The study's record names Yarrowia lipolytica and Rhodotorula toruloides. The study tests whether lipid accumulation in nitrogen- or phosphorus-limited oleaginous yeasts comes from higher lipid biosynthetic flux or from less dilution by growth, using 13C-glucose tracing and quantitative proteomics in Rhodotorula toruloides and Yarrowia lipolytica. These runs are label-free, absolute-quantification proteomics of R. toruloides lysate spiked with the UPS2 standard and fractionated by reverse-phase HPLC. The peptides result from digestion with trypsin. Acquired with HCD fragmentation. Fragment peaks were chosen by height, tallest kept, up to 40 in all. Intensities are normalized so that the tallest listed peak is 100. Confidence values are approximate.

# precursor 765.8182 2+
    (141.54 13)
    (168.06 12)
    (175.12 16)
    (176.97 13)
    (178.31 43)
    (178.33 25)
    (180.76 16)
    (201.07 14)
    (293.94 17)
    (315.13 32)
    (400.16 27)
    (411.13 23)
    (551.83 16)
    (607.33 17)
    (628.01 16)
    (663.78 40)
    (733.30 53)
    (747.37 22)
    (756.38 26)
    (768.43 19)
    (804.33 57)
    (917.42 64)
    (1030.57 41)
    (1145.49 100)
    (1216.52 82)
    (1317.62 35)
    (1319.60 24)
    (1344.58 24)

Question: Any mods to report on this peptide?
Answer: Yes. On the peptide: N-ethylmaleimide on C5 and N-ethylmaleimide on C9.

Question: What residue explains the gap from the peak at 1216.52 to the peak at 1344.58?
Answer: The peaks are 128.06 apart, matching glutamine (Q) with residue mass 128.06.

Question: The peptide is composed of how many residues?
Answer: It contains 12 residues.

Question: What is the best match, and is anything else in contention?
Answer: GEQAC(nem)LANC(nem)TDR, probability 99%

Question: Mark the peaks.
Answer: 175.12: y1; 733.30: y5; 804.33: y6; 917.42: y7; 1145.49: y8; 1216.52: y9; 1344.58: y10; 315.13: b3; 663.78: y10-H2O^2+

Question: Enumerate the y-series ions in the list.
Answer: y1, y5, y6, y7, y8, y9 and y10.

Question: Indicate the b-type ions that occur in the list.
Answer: b3.

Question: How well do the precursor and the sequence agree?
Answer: m/z calculated: 765.8192. Resulting error: -1.3 ppm.

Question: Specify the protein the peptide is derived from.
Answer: Mitochondrial import inner membrane translocase subunit (Rt10032_c05g2331, A0A511KFW0, Rhodotorula toruloides), residues 63 to 74; number of other genes with the same peptide: 2.